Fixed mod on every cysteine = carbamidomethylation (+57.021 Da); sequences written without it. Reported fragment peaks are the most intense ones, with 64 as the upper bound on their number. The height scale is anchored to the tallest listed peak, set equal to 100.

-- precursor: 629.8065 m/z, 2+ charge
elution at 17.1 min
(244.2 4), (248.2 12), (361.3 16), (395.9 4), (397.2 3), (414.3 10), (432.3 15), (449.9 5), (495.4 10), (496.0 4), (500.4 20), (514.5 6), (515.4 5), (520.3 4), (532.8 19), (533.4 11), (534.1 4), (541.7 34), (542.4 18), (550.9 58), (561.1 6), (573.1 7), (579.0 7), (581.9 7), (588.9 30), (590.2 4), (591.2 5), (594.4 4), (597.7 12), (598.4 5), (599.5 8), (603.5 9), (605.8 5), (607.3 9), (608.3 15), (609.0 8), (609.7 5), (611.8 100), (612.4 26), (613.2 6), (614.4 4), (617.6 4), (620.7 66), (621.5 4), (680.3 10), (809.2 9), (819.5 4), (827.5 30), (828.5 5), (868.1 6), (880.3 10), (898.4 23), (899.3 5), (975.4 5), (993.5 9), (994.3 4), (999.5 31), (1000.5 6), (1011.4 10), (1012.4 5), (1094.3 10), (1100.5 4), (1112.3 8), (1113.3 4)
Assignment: SATTAM[+15.9949]M[+15.9949]TALTK (very strong)
Modified residues: oxidation on M6 and oxidation on M7
Molecular formula: C50H91N13O20S2
Calculated monoisotopic mass: 1257.5945 Da
Bonds covered: 6 of 11
Order not fixed by the main ion series: S1-A2, T4-A5, T8-L10, T11-K12
Fragment matches: 248.2 = y2+ | 361.3 = y3+ or b4+ | 432.3 = b5+ or y4+ | 500.4 = y9++ | 533.4 = y5+ | 550.9 = y10++ | 620.7 = precursor-H2O++ | 680.3 = y6+ | 827.5 = y7+ | 828.5 = y7+ isotope | 880.3 = b9-H2O+ | 898.4 = b9+ or y8+ | 993.5 = b10-H2O+ | 994.3 = b10-H2O+ isotope | 999.5 = y9+ | 1000.5 = y9+ isotope | 1011.4 = b10+ | 1012.4 = b10+ isotope

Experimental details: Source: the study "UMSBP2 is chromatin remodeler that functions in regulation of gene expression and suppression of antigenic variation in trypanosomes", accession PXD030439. Taxonomy: Trypanosoma brucei. Sample conditions: material: cell lysate; treatment: affinity pull-down with TbUMSBP2 bait; extract: high-salt eluate, SDS-PAGE gel band, tryptic digest. Protease used: trypsin. The instrument in this experiment was LTQ Orbitrap; ions were fragmented by CID. MS2 resolution: low (0.5 m/z tolerance).